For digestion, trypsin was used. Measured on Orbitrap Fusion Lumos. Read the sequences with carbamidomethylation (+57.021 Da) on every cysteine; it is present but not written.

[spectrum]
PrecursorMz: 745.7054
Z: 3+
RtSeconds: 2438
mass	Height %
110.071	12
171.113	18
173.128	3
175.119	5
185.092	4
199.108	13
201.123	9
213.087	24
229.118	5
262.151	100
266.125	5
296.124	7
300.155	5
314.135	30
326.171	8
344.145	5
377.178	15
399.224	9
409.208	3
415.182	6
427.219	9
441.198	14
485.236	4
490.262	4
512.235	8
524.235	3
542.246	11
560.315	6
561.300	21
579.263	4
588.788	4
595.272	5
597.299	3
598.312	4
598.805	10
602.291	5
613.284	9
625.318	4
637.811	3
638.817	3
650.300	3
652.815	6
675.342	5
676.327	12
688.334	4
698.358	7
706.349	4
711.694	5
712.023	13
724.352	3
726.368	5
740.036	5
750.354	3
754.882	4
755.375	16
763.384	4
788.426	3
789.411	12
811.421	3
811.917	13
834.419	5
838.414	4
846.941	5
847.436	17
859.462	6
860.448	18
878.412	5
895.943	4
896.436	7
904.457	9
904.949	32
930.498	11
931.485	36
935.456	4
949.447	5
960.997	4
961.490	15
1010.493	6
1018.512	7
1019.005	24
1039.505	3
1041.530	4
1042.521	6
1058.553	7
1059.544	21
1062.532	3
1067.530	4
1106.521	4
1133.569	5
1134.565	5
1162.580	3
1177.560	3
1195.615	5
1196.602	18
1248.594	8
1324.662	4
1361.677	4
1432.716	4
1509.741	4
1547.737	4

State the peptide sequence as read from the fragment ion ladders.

The neutral mass is 2234.094 Da for the 3+ precursor at m/z 745.7054.

From a start of water plus a proton (19.018), the y ions read from the C-terminal end:
y1 175.119: +156.101 = R
y2 262.151: +87.032 = S
y3 377.178: +115.027 = possibly D
y4 490.262: +113.084 = L/I
y5 561.300: +71.038 = A
y6 676.327: +115.027 = D
y7 789.411: +113.084 = L/I
y8 860.448: +71.037 = A
y9 931.485: +71.037 = A
y10 1059.544: +128.059 = Q
y11 1196.602: +137.058 = H
y12 1324.662: +128.060 = Q
y14 1509.741: +185.079 = a gap that may be A + N, or G + Q (this step gives no order)
MH+ - last y ion: 725.36 = a gap that this step does not resolve

b ladder (N-terminus first), start = proton (1.007):
b2 199.108: +198.101 = a gap that may be P + T (this step gives no order)
b3 314.135: +115.027 = D
b4 427.219: +113.084 = L/I
b5 542.246: +115.027 = D
b6 613.284: +71.038 = A
b7 726.368: +113.084 = L/I
b? 1039.505: +313.137 = a gap that this step does not resolve

That gives <198.101>DLDAL<185.079>QHQAALDAL<115.027>SR; these steps do not settle the rest. L stands for leucine or isoleucine, which have the same mass.

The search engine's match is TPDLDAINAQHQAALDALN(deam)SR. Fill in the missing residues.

TP accounts for the 198.101 gap (calc. 198.100).
NA accounts for the 185.079 gap (calc. 185.080).
N(deam) accounts for the 115.027 gap (calc. 115.027).
Calculated mass 2234.093 Da; observed 2234.094 Da.

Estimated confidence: 99%
Peak labels: y1+ 175.119, y2+ 262.151, y3+ 377.178, y4+ 490.262, y5+ 561.300, y6+ 676.327, y7+ 789.411, y8+ 860.448, y9+ 931.485, y10+ 1059.544, y11+ 1196.602, y11++ 598.805, y12+ 1324.662, y13++ 698.358, y14+ 1509.741, y14++ 755.375, y15++ 811.917, y16++ 847.436, y17++ 904.949, y18++ 961.490, y19++ 1019.005, y20++ 1067.530, y20+++ 712.023, b2+ 199.108, b3+ 314.135, b4+ 427.219, b5+ 542.246, b6+ 613.284, b7+ 726.368, b10+ 1039.505, b11++ 588.788, b12++ 652.815, b13++ 688.334, y10-H2O+ 1041.530, y10-NH3+ 1042.521, y17-H2O++ 895.943, y17-NH3++ 896.436, y19-NH3++ 1010.493, b3-H2O+ 296.124, b4-H2O+ 409.208, b5-H2O+ 524.235, b6-H2O+ 595.272, a2+ 171.113, a4+ 399.224, precursor-NH3+++ 740.036, int(PD-CO) 185.092, int(DL-CO) 201.123, int(PD) 213.087, int(DL) 229.118, int(QH) 266.125, int(LDA) 300.155, int(PDL) 326.171, int(DLD) 344.145, int(DLDA) 415.182, int(PDLD) 441.198, int(PDLDA) 512.235, int(PDLDAI) 625.318, imm. H 110.071